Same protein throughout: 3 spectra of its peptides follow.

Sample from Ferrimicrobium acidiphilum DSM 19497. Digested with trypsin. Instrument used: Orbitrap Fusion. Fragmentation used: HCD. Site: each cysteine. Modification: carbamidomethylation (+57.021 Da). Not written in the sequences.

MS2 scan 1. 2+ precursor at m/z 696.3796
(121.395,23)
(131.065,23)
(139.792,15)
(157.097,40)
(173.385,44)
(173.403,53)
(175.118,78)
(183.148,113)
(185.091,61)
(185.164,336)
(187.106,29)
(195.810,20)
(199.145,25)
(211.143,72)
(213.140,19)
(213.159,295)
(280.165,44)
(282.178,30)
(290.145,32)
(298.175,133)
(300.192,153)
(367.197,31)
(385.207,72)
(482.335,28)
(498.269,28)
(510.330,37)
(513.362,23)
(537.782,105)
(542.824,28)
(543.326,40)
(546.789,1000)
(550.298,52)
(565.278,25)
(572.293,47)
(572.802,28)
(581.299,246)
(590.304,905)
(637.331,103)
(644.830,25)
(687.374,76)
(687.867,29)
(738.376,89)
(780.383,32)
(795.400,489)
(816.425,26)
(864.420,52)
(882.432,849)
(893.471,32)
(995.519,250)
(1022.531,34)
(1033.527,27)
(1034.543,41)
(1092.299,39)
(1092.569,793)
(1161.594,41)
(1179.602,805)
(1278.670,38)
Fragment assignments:
ion	m/z
y1 +R	175.12
y2 +D	290.15
y4 +FI	550.30
y5 +S	637.33
y6 +T	738.38
y7 +G	795.40
y8 +S	882.43
y9 +L	995.52
y10 +P	1092.57
y10^2+	546.79
y11 +S	1179.60
y11^2+	590.30
y12 +V	1278.67
b2 +LV	213.16
b3 +S	300.19
b5 +PL	510.33
y8-H2O	864.42
y10-H2O^2+	537.78
y11-H2O	1161.59
y11-H2O^2+	581.30
b3-H2O	282.18
a2	185.16
a5	482.34
prec-H2O^2+	687.37
prec-NH3^2+	687.87
internal SP-CO	157.10
internal PL-CO	183.15
internal SP	185.09
internal VS	187.11
internal PL	211.14
internal SPL-H2O	280.17
internal SPL	298.18
internal SPLS	385.21
Best match: LVSPLSGTSFIDR (prob. 0.99)

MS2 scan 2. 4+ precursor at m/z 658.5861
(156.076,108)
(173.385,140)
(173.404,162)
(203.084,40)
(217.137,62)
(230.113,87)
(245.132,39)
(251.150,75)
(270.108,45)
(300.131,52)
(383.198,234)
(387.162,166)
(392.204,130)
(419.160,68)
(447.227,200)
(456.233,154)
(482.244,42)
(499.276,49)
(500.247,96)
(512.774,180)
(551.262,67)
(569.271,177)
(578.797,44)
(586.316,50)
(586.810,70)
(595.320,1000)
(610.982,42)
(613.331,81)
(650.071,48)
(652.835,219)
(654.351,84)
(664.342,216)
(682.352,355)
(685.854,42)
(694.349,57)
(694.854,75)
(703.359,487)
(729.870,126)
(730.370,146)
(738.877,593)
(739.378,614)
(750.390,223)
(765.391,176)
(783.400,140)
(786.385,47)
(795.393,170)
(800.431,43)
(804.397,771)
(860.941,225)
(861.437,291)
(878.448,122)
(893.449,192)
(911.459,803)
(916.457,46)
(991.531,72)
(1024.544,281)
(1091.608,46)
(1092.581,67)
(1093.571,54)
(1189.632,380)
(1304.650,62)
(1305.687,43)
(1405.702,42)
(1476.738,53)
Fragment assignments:
ion	m/z
y1 +H	156.08
y3 +SG	300.13
y4 +S	387.16
y5 +L	500.25
y6 +L	613.33
y7 +H	750.39
y8 +Q	878.45
y9 +L	991.53
y10 +T	1092.58
y11 +P	1189.63
y11^2+	595.32
y12 +D	1304.65
y12^2+	652.84
y13 +T	1405.70
y13^2+	703.36
y14 +A	1476.74
y14^2+	738.88
y15^2+ +M	804.40
y16^2+ +I	860.94
y22^3+	765.39
b2 +IH	251.15
b6	569.27
b7 +I	682.35
b8 +T	783.40
b8^2+	392.20
b9 +Q	911.46
b9^2+	456.23
b10 +I	1024.54
b10^2+	512.77
b13^2+ +MAT	664.34
y11-H2O^2+	586.32
y11-NH3^2+	586.81
y13-H2O^2+	694.35
y14-H2O^2+	729.87
y14-NH3^2+	730.37
y15-H2O^2+	795.39
y17-NH3^2+	916.46
b6-H2O	551.26
b8-H2O^2+	383.20
b9-H2O	893.45
b9-H2O^2+	447.23
internal MA	203.08
internal IM-CO	217.14
internal TQ	230.11
internal IM	245.13
internal MATD	419.16
y13-H2O^2+ isotope	694.85
y14^2+ isotope	739.38
y16^2+ isotope	861.44
Best match: IHSSGSITQIMATDPTLQHLLSSGH (prob. 0.99)

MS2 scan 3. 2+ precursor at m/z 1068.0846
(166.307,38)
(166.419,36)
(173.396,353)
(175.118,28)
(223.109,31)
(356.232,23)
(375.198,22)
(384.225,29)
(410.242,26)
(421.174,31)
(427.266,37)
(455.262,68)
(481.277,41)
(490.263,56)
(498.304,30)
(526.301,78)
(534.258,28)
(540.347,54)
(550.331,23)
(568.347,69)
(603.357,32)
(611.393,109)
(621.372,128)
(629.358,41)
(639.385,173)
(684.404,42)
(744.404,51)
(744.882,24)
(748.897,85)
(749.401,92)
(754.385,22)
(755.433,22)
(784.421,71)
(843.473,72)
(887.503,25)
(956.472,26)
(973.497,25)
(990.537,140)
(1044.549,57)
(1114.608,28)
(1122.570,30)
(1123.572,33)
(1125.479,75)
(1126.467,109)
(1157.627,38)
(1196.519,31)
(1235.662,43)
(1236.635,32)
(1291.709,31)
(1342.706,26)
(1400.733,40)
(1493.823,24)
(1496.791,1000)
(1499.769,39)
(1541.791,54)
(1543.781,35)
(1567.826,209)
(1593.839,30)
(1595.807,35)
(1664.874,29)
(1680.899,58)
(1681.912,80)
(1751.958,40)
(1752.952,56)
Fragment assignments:
ion	m/z
y1 +R	175.12
y3 +AE	375.20
y6 +PVI	684.40
y7 +A	755.43
y8 +W[Dioxidation]	973.50
y9 +A	1044.55
y10 +I	1157.63
y12 +GQ	1342.71
y14 +PG	1496.79
y14^2+	748.90
y15 +A	1567.83
y15^2+	784.42
y16 +L	1680.90
y17 +A	1751.96
b5	384.23
b6 +A	455.26
b7 +L	568.35
b8 +A	639.39
y8-NH3	956.47
b7-H2O	550.33
b8-H2O	621.37
a5	356.23
a6	427.27
a7	540.35
a8	611.39
y14^2+ isotope	749.40
y16 isotope	1681.91
y17 isotope	1752.95
Best match: GGVGLALAPGGQIAW[Dioxidation]APVIAER (prob. 0.90)

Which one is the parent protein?
Lipoprotein LpqB (FEAC_19450, A0A0D8FST7).

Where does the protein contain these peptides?
GGVGLALAPGGQIAWAPVIAER (86-107), IHSSGSITQIMATDPTLQHLLSSGH (165-189), LVSPLSGTSFIDR (219-231).

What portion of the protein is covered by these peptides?
Sequence coverage: 60/380 residues, 16%.